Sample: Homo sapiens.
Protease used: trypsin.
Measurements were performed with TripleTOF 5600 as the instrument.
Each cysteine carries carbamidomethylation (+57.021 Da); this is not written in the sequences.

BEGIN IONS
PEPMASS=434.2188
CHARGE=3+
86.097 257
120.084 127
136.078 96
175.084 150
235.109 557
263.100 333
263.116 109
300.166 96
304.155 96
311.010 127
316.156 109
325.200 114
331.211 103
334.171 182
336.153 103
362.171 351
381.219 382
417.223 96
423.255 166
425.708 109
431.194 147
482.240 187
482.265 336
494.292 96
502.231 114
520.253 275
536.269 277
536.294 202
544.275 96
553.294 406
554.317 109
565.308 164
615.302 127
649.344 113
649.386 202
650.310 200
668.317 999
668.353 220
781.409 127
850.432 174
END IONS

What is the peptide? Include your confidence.
DFVASIDATYAK, very high

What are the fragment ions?
- 668.317: y6
- 235.109: a2
- 553.294: y5
- 381.219: y3
- 362.171: b3
- 482.265: y4
- 263.100: b2
- 536.269: y5-NH3
- 86.097: immonium L/I
- 650.310: y6-H2O
- 334.171: a3
- 850.432: y8-H2O
- 615.302: b6-H2O
- 781.409: y7
- 502.231: b5-H2O
- 336.153: internal ATY
- 136.078: immonium Y

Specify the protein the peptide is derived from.
DNA replication licensing factor MCM3 (MCM3, P25205), residues 82 to 93.